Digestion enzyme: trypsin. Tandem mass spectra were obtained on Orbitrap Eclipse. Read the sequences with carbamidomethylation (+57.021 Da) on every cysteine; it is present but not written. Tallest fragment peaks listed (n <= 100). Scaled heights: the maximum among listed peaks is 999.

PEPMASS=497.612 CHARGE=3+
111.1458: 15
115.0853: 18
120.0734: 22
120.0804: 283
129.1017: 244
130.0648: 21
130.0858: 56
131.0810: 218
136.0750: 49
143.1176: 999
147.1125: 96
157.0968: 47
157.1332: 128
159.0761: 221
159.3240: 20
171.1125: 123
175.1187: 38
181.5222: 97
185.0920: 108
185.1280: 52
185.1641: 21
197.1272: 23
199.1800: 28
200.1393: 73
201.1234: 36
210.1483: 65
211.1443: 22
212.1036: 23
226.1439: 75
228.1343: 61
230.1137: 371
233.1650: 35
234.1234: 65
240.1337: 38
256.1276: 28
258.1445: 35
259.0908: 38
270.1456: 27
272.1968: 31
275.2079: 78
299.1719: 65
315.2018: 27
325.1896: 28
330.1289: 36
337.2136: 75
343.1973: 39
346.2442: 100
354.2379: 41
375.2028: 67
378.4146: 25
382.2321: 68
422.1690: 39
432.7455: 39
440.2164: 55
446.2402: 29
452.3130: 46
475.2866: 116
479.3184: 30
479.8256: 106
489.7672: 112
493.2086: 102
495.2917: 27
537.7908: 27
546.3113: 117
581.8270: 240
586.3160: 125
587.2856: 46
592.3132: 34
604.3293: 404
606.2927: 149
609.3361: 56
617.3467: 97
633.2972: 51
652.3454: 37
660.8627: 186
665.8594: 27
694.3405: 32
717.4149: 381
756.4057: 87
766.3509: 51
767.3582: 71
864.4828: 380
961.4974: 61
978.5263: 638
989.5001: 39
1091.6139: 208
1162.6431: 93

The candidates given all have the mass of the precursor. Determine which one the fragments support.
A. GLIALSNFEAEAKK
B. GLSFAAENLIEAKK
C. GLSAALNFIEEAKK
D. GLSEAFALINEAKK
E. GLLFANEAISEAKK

Answer C: GLSAALNFIEEAKK. Matched b and y ions per candidate: 8 for A, 9 for B, 18 for C, 9 for D and 8 for E.

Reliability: near certain
Assigned peaks: Imm-F = 120.0804, y1-H2O = 129.1017, y1-NH3 = 130.0858, int SA-CO = 131.0810, a2 = 143.1176, y1 = 147.1125, int AL-CO = 157.1332, int SA = 159.0761, b2 = 171.1125, int AL = 185.1280, int AK = 200.1393, int LS = 201.1234, int SAA-H2O = 212.1036, int LN = 228.1343, int SAA = 230.1137, b3-H2O = 240.1337, b3 = 258.1445, int EE = 259.0908, y2 = 275.2079, int ALN = 299.1719, int EEA = 330.1289, int LSAA = 343.1973, y3 = 346.2442, int LNF = 375.2028, y7²⁺ = 432.7455, int ALNF = 446.2402, y4 = 475.2866, y8²⁺ = 489.7672, b6-H2O = 495.2917, y9-NH3²⁺ = 537.7908, y9²⁺ = 546.3113, y10²⁺ = 581.8270, y5-H2O = 586.3160, y5 = 604.3293, b7-H2O = 609.3361, y11²⁺ = 617.3467, y12-NH3²⁺ = 652.3454, y12²⁺ = 660.8627, y6 = 717.4149, b8-H2O = 756.4057, y7 = 864.4828, y8-NH3 = 961.4974, y8 = 978.5263, y9 = 1091.6139, y10 = 1162.6431